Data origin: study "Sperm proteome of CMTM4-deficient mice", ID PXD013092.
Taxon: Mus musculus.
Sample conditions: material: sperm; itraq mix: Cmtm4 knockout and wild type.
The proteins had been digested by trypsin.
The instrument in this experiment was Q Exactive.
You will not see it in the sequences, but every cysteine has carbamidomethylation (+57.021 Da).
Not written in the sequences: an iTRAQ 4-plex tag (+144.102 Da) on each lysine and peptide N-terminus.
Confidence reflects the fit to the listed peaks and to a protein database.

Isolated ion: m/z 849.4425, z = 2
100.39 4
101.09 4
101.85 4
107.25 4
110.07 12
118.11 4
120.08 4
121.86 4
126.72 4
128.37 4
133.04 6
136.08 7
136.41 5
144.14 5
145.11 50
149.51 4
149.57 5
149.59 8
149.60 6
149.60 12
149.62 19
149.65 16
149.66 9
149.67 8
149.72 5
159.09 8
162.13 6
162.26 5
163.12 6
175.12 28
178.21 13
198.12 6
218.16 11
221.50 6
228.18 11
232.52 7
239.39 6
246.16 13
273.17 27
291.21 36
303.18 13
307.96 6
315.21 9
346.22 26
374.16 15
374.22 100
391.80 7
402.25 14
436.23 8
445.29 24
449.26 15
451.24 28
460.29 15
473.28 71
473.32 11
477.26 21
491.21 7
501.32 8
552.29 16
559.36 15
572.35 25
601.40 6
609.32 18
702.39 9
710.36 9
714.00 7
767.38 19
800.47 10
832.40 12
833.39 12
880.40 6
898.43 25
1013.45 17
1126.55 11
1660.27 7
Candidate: TGAVVIDMGTGTCK
Estimated probability: 99%
PTMs: only the fixed ones; Molecular formula: C65[13C]6H124N18[15N]2O23S2; Precursor mass error: -1.6 ppm; Explained intensity: 51%; Bond coverage: 13 of 13; Taxon: Mus musculus; Measured neutral mass: 1696.870 Da; Order not fixed by the main ion series: none
Peak annotations:
y1: 291.21
y2: 451.24
y3: 552.29
y4: 609.32
y5: 710.36
y6: 767.38
y7: 898.43
y8: 1013.45
y9: 1126.55
b1: 246.16
b2: 303.18
b3: 374.22
b4: 473.28
b5: 572.35
b7: 800.47
a1: 218.16
a3: 346.22
a4: 445.29
C(cam) immonium: 133.04
whole tag: 145.11